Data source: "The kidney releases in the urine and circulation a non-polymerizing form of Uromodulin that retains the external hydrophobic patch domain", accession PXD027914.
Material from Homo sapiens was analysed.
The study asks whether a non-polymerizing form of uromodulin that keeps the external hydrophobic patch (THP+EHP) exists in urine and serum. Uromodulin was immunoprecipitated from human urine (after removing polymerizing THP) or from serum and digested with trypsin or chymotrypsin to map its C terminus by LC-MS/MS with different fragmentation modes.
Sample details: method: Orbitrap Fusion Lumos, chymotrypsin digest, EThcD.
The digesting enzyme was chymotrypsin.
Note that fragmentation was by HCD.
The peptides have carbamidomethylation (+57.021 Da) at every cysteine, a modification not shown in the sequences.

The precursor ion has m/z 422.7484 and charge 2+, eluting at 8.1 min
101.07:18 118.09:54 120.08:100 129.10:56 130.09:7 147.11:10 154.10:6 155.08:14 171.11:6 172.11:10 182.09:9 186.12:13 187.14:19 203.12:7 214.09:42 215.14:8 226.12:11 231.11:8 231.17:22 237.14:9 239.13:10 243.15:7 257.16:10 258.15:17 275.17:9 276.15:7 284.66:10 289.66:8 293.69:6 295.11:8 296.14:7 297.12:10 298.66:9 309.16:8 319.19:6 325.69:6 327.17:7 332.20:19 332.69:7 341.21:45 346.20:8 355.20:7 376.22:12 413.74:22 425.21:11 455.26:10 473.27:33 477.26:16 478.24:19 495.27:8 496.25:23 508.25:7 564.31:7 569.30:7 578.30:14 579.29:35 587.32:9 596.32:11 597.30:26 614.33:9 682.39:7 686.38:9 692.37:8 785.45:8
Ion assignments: a1 = 101.07; y1 = 118.09; a2 = 172.11; b2-H2O = 182.09; y2 = 231.17; b3-H2O = 296.14; b3-NH3 = 297.12; b6-H2O++ = 298.66; b7-H2O++ = 355.20; p-H2O++ = 413.74; b4-NH3 = 425.21; b5-H2O = 495.27; b5-NH3 = 496.25; b6-H2O = 596.32; b6-NH3 = 597.30; b6 = 614.33
Best hit: QANKATLV (confidence 65%); or another sequence or form (confidence 35%)
Neutral mass: 843.482 Da